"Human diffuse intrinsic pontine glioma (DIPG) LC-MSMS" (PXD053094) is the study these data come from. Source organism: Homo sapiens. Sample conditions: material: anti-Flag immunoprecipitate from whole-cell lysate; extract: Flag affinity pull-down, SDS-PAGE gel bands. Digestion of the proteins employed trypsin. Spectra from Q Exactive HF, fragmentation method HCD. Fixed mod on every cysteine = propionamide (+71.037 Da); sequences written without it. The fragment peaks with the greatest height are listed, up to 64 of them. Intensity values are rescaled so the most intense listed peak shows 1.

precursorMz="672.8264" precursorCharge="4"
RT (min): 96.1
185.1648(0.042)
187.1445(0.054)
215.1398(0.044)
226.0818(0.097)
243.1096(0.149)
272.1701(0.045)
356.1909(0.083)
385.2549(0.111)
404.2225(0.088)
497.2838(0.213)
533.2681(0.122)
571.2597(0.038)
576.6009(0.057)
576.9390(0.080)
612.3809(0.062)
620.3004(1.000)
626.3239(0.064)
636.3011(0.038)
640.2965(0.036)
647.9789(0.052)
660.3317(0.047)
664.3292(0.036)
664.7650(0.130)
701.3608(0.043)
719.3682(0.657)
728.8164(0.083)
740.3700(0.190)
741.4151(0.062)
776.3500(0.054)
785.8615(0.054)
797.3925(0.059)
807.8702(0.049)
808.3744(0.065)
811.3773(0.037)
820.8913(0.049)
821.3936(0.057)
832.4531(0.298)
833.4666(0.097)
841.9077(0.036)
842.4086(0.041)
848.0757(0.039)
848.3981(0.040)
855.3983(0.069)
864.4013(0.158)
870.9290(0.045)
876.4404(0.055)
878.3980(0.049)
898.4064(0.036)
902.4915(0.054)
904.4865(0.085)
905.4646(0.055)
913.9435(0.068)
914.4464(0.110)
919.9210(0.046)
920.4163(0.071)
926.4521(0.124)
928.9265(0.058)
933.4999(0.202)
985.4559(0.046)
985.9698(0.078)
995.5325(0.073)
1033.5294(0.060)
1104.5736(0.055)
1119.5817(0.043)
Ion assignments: 187.1445 int TL-CO, 215.1398 int TL, 226.0818 b2-NH3, 243.1096 b2, 404.2225 y3, 533.2681 y4, 620.3004 y5, 701.3608 y6-H2O, 719.3682 y6, 728.8164 b12^2, 776.3500 b13-H2O^2, 832.4531 y7, 870.9290 y14^2, 878.3980 b14^2, 919.9210 b15-H2O^2, 920.4163 b15-NH3^2, 928.9265 b15^2, 933.4999 y8, 985.4559 b16^2, 1119.5817 y9
Best match: NQSFCPTVNLDKLWTLVSEQTR, carrying a calcium ion in place of two protons (+37.947 Da) at an undetermined site
P(correct): 40%
Neutral mass: 2687.276 Da